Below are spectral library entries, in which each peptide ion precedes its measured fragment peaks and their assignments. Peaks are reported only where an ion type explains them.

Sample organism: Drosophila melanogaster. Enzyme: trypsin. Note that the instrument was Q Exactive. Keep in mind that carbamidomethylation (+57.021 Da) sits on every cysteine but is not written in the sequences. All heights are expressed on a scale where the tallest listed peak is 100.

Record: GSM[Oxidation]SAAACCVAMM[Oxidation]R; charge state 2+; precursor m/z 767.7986
[1243.499, 23] y11
[1179.509, 22] y11-CH4SO
[1156.469, 18] y10
[1085.433, 100] y9
[1021.437, 93] y9-CH4SO
[1014.399, 52] y8
[950.399, 71] y8-CH4SO
[943.361, 52] y7
[879.361, 48] y7-CH4SO
[783.329, 23] y6
[719.335, 17] y6-CH4SO
[623.298, 10] y5
[574.227, 7] b7-H2O
[524.231, 20] y4
[503.190, 17] b6-H2O
[460.233, 15] y4-CH4SO
[453.193, 15] y3
[450.164, 8] b5
[432.154, 26] b5-H2O
[389.195, 11] y3-CH4SO
[361.117, 8] b4-H2O
[322.154, 9] y2
[292.095, 10] b3
[274.084, 10] b3-H2O
[235.074, 12] internal SM[Oxidation]
[175.119, 10] y1
Match probability: 90%
Not ruled out: GSM[Oxidation]SAAACCVAM[Oxidation]MR [5%]

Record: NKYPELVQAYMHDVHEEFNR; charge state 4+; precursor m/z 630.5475
[1774.783, 21] y14
[1658.704, 100] y13-NH3
[1547.679, 66] y12
[1476.623, 39] y11
[1182.512, 63] y9
[1045.457, 27] y8
[930.439, 24] y7
[838.363, 19] y13²⁺
[831.373, 41] y6
[829.353, 8] y13-H2O²⁺
[745.382, 32] b6
[705.329, 30] y17³⁺
[694.312, 20] y5
[657.284, 23] y10²⁺
[632.302, 16] b5
[565.269, 10] y4
[406.207, 20] b3
[340.187, 12] internal PEL
[243.144, 14] b2
[227.103, 23] internal PE
[226.119, 19] b2-NH3
[209.092, 13] internal PE-H2O
[199.107, 15] internal PE-CO
[175.119, 14] y1
[136.076, 28] Y immonium
[120.081, 25] F immonium
[110.071, 23] H immonium
[101.071, 10] Q immonium
Match probability: 99%

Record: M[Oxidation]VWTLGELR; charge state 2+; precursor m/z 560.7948
[973.532, 8] y8
[874.475, 100] y7
[688.395, 58] y6
[587.353, 17] y5
[474.264, 29] y4
[433.188, 15] b3
[369.189, 7] b3-CH4SO
[288.203, 19] y2
[247.111, 19] b2
[219.116, 95] a2
[175.119, 20] y1
[159.091, 20] W immonium
Match probability: 99%